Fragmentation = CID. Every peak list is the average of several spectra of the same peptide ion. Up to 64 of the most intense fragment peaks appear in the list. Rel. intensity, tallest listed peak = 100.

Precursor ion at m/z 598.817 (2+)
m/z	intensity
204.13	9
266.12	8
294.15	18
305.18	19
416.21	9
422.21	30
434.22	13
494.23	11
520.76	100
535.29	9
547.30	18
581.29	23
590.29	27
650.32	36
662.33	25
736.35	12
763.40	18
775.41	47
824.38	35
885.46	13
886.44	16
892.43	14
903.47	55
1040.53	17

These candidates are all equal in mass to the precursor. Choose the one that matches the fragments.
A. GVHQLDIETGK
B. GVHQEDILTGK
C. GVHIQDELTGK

Answer: A (GVHQLDIETGK).

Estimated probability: 99%
Peak annotations: 204.13 y2+; 266.12 int HQ; 294.15 b3+; 305.18 y3+; 416.21 y4-H2O+; 422.21 b4+; 434.22 y4+; 494.23 int HQLD; 520.76 y9++; 535.29 b5+; 547.30 y5+; 590.29 precursor-NH3++; 650.32 b6+; 662.33 y6+; 763.40 b7+; 775.41 y7+; 885.46 y8-H2O+; 886.44 y8-NH3+; 892.43 b8+; 903.47 y8+; 1040.53 y9+